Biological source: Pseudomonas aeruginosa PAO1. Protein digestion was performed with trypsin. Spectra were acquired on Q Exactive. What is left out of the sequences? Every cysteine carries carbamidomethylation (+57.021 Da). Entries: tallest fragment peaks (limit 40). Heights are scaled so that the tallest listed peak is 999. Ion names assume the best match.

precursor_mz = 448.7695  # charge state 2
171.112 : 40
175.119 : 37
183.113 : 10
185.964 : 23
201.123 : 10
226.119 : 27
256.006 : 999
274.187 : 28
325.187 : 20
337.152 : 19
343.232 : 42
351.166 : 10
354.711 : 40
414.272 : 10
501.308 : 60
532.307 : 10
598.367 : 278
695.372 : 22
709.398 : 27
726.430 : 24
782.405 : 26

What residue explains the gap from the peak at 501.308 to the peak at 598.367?
The spacing comes out at 97.059. That corresponds to proline (P), residue mass 97.053.

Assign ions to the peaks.
175.119 y1 +R, 274.187 y2 +V, 501.308 y4 +QV, 598.367 y5 +P, 726.430 y6 +Q, 171.112 b2 +GL, 709.398 y6-NH3, 325.187 internal PQV

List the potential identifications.
GLQPQVVR
Confidence: 99%
Competing matches: none

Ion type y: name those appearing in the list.
y1, y2, y4, y5 and y6.